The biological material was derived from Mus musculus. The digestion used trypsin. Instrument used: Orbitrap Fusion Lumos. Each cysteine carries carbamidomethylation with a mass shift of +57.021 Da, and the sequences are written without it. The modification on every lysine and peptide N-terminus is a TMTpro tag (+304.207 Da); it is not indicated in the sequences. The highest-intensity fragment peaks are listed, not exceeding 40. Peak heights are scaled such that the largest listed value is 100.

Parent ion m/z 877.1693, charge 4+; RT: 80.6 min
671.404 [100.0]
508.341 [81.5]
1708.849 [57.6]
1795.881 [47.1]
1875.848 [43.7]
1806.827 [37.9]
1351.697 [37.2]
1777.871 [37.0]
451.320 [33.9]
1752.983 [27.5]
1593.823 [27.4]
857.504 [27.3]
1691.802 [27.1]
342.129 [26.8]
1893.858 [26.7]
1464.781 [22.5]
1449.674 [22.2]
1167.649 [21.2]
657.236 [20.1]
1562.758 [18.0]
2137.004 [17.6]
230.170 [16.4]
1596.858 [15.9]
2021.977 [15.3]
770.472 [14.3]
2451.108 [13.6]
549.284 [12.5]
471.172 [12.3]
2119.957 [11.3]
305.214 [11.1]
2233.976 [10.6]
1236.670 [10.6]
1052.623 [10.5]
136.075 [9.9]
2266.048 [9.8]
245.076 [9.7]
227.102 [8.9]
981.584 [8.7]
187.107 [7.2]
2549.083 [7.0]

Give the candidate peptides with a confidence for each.
EDKADS(ph)DLEDSPEDEADVSVYGK
Match confidence: 99%

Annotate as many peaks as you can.
y1+	451.32
y2+	508.34
y3+	671.40
y4+	770.47
y5+	857.50
b2+	549.28
b3+	981.58
b4+	1052.62
b5+	1167.65
b7+	1449.67
b8+	1562.76
b9+	1691.80
b10+	1806.83
b11+	1893.86
b13+	2119.96
b6-H3PO4+	1236.67
b7-H3PO4+	1351.70
b8-H3PO4+	1464.78
b9-H3PO4+	1593.82
b10-H3PO4+	1708.85
b11-H3PO4+	1795.88
b11-H2O+	1875.85
b13-H3PO4+	2021.98
b14-H3PO4+	2137.00
b15-H3PO4+	2266.05
VS internal	187.11
PE internal	227.10
ED internal	245.08
PED internal	342.13
PEDE internal	471.17
PEDEAD internal	657.24
imm Y	136.08
intact tag	305.21

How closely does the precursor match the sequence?
The error is -0.3 ppm, given a calculated m/z of 877.1695.